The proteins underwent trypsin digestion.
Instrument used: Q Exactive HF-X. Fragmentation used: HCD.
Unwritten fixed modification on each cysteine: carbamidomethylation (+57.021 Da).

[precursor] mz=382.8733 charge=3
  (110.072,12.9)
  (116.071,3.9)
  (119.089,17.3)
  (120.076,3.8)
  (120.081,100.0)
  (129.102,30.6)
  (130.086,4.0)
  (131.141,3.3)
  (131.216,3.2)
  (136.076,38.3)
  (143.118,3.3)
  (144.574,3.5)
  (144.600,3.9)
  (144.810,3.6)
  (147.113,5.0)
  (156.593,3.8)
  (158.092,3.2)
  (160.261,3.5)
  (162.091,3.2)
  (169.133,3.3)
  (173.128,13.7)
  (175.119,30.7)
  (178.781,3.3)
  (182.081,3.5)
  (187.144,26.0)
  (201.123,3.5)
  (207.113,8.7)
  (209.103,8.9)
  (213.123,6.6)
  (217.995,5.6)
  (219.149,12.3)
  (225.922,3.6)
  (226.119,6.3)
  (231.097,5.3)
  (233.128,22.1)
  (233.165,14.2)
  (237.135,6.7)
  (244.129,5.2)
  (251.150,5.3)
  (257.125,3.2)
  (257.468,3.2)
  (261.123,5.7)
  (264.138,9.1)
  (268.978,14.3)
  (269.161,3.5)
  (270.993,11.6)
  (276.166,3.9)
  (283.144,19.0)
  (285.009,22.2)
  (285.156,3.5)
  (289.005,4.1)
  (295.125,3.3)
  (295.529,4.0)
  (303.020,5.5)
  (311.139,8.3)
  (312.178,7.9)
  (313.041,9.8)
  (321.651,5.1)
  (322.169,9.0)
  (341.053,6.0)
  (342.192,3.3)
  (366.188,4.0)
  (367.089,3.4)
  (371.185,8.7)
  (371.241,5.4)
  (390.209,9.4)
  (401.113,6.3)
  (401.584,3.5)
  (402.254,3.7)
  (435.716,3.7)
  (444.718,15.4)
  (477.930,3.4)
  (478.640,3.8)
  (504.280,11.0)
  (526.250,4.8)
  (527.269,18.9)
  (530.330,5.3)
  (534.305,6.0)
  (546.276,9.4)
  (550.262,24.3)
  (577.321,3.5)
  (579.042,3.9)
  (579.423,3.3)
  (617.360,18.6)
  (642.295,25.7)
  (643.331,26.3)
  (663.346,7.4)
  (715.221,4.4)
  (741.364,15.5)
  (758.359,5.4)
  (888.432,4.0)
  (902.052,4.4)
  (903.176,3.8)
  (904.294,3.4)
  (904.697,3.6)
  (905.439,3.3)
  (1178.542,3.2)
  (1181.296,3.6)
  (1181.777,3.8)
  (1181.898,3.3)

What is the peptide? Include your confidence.
FLKDPYAHR
Match probability: 95%

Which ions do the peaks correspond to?
120.08 [Imm-F] | 136.08 [Imm-Y] | 175.12 [y1] | 643.33 [y5] | 233.17 [a2] | 110.07 [Imm-H] | 504.28 [b4] | 546.28 [y4] | 322.17 [y5^2+] | 312.18 [y2] | 758.36 [y6] | 371.24 [b3-H2O] | 244.13 [b4-NH3^2+] | 366.19 [y3-NH3] | 156.59 [y2^2+] | 158.09 [y1-NH3]

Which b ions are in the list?
b4.

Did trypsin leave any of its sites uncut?
The sequence shows 1: after K3.

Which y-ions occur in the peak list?
y1, y2, y4, y5 and y6.

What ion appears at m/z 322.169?
m/z 322.169 = y5^2+; the last 5 residues (PYAHR), charge 2+.